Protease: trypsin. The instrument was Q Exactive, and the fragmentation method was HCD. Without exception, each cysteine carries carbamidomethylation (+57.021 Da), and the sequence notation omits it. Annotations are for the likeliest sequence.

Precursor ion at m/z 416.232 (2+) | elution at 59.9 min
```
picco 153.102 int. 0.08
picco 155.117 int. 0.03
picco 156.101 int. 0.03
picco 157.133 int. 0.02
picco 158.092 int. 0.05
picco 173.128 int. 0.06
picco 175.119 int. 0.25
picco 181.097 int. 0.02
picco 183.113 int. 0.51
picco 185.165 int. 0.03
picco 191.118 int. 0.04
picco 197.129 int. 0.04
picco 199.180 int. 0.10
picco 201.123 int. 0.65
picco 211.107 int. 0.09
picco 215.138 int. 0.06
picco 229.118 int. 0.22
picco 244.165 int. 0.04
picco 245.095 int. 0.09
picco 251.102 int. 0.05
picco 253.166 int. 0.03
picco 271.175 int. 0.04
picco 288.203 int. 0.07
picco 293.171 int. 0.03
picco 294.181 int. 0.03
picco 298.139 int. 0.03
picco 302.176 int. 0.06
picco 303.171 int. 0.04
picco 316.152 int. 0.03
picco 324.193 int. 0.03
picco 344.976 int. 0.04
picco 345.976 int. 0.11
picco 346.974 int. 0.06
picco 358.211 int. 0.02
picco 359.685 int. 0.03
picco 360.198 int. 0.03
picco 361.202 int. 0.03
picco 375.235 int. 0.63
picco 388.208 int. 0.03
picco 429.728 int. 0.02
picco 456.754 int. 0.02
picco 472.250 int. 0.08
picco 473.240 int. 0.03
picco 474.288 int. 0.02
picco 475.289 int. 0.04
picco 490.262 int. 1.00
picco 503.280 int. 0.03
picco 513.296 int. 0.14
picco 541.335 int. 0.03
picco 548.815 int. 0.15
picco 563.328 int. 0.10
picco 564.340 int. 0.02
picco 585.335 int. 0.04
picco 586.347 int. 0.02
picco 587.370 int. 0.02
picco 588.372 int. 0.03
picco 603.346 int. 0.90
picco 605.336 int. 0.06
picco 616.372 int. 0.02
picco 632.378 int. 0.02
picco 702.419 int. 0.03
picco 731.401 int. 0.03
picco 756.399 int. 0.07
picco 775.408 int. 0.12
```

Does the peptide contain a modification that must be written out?
No, there is none to report.

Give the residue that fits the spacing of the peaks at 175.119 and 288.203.
It works out to 113.084, which fits leucine or isoleucine (L/I) (residue mass 113.084).

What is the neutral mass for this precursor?
830.449 Da, calculated as (m/z − 1.00728) × 2.

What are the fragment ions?
  175.12 y1 +R
  288.20 y2 +I
  375.24 y3 +S
  490.26 y4 +D
  603.35 y5 +L
  302.18 y5²⁺
  702.42 y6 +V
  229.12 b2 +EV
  158.09 y1-NH3
  271.18 y2-NH3
  358.21 y3-NH3
  472.25 y4-H2O
  473.24 y4-NH3
  585.34 y5-H2O
  293.17 y5-H2O²⁺
  211.11 b2-H2O
  324.19 b3-H2O
  201.12 a2
  298.14 internal LDS-H2O
  316.15 internal LDS

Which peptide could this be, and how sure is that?
EVLDSIR 99%

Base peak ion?
It is y4 at m/z 490.262: the last 4 residues (DSIR), charge 1+.

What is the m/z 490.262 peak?
What appears at m/z 490.262 is y4, namely the last 4 residues (DSIR), charge 1+.